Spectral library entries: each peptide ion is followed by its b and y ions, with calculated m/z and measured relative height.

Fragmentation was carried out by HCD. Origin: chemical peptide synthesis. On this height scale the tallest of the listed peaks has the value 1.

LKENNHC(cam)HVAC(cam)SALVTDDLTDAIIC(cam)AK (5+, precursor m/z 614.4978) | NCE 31
147.113 0.17 [y1]
218.150 0.18 [y2]
242.186 0.04 [b2]
302.678 0.05 [y5(2+)]
345.159 0.05 [b8(3+)]
371.229 0.04 [b3]
378.181 0.50 [y3]
378.182 0.50 [b9(3+)]
401.861 0.04 [b10(3+)]
491.265 0.81 [y4]
507.894 0.06 [b13(3+)]
517.235 0.09 [b8(2+)]
545.589 0.05 [b14(3+)]
602.288 0.19 [b10(2+)]
604.349 0.41 [y5]
612.294 0.05 [b16(3+)]
675.386 0.37 [y6]
682.303 0.10 [b11(2+)]
725.819 0.21 [b12(2+)]
736.374 0.04 [b6]
760.356 0.04 [b20(3+)]
761.338 0.99 [b13(2+)]
790.413 0.49 [y7]
817.880 1.00 [b14(2+)]
853.438 0.06 [y16(2+)]
867.414 0.40 [b15(2+)]
891.460 0.34 [y8]
917.938 0.06 [b16(2+)]
933.453 0.04 [y17(2+)]
975.451 0.06 [b17(2+)]
1032.965 0.27 [b18(2+)]
1033.463 0.28 [b8]

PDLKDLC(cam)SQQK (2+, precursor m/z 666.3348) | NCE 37
147.113 0.17 [y1]
213.087 1.00 [b2]
275.171 0.11 [y2]
326.171 0.19 [b3]
382.192 0.02 [y6(2+)]
403.230 0.03 [y3]
421.707 0.01 [b7(2+)]
454.266 0.05 [b4]
465.223 0.01 [b8(2+)]
490.262 0.19 [y4]
503.753 0.11 [y8(2+)]
529.253 0.01 [b9(2+)]
560.295 0.08 [y9(2+)]
569.293 0.09 [b5]
593.282 0.02 [b10(2+)]
617.808 0.03 [y10(2+)]
650.293 0.19 [y5]
682.377 0.06 [b6]
763.377 0.20 [y6]
842.408 0.05 [b7]
878.404 0.45 [y7]
929.440 0.03 [b8]
1006.499 0.19 [y8]
1057.498 0.04 [b9]
1119.583 0.07 [y9]
1185.557 0.02 [b10]
1234.610 0.05 [y10]

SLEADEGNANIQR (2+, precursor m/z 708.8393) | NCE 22
175.119 0.23 [y1]
201.123 0.64 [b2]
303.178 0.45 [y2]
330.166 0.54 [b3]
401.203 0.30 [b4]
416.262 0.21 [y3]
451.228 0.02 [y8(2+)]
508.741 0.03 [y9(2+)]
516.230 0.26 [b5]
530.305 0.41 [y4]
544.260 0.13 [y10(2+)]
601.342 0.34 [y5]
608.781 0.86 [y11(2+)]
645.273 0.25 [b6]
665.323 0.06 [y12(2+)]
702.294 0.09 [b7]
715.385 0.24 [y6]
772.406 1.00 [y7]
816.337 0.09 [b8]
887.374 0.17 [b9]
901.449 0.52 [y8]
1001.417 0.08 [b10]
1016.476 0.79 [y9]
1087.513 0.84 [y10]
1114.501 0.18 [b11]
1216.555 0.39 [y11]
1242.560 0.09 [b12]

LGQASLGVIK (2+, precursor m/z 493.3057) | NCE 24
147.113 0.13 [y1]
171.113 0.25 [b2]
260.197 0.17 [y2]
299.171 0.39 [b3]
308.705 0.01 [y6(2+)]
359.265 0.03 [y3]
370.208 0.15 [b4]
408.253 0.47 [y8(2+)]
416.287 0.20 [y4]
436.764 0.10 [y9(2+)]
457.241 0.03 [b5]
529.371 0.13 [y5]
570.325 0.02 [b6]
616.403 0.54 [y6]
627.346 0.02 [b7]
687.440 1.00 [y7]
726.414 0.06 [b8]
815.499 0.28 [y8]
839.499 0.02 [b9]
872.520 0.77 [y9]

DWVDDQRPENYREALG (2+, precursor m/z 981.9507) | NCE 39
189.123 0.09 [y2]
260.160 0.01 [y3]
302.114 0.75 [b2]
401.182 0.06 [b3]
516.209 0.02 [b4]
524.757 0.01 [y9(2+)]
545.304 0.07 [y5]
602.807 0.05 [y10(2+)]
631.236 0.02 [b5]
666.836 1.00 [y11(2+)]
708.367 0.08 [y6]
724.350 0.18 [y12(2+)]
781.863 0.02 [y13(2+)]
787.853 0.04 [b12(2+)]
822.410 0.18 [y7]
831.398 0.04 [y14(2+)]
852.374 0.02 [b13(2+)]
915.396 0.08 [b7]
924.437 0.22 [y15(2+)]
951.453 0.05 [y8]
1048.506 0.64 [y9]
1141.491 0.02 [b9]
1255.534 0.02 [b10]